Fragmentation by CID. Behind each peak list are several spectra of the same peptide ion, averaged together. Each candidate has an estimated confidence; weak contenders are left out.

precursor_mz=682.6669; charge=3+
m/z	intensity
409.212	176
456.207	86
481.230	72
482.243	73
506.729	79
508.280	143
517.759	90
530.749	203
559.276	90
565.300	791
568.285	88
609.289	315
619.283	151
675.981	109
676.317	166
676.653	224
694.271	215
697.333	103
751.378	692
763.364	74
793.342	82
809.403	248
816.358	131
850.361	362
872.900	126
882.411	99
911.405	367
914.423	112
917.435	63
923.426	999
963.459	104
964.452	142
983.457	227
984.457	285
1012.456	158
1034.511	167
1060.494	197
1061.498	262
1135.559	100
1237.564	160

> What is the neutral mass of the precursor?
2044.979 Da, i.e. (m/z − 1.00728) × 3.

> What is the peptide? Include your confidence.
TVTLEHQPGATC(cam)WGVAYR
Estimated probability: 99%
Alternatives: none found

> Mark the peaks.
y_3 = 409.212, y_7++ = 456.207, internal-TLEH = 481.230, b_9++ = 482.243, y_8++ = 506.729, y_4 = 508.280, b_10++ = 517.759, b_11-H2O++ = 559.276, y_5 = 565.300, b_11++ = 568.285, y_11++ = 619.283, precursor-H2O+++ = 676.653, y_6 = 751.378, b_7 = 809.403, y_14++ = 816.358, y_15++ = 872.900, y_7 = 911.405, y_16-H2O++ = 914.423, y_16++ = 923.426, y_17-NH3++ = 964.452, y_8 = 1012.456, b_10 = 1034.511, b_11 = 1135.559, y_11 = 1237.564

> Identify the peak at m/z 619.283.
The ion observed at m/z 619.283 is y_11++. It represents the last 11 residues (PGATCWGVAYR), charge 2+.

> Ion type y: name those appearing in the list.
y3, y4, y5, y6, y7, y8, y11, y14, y15 and y16.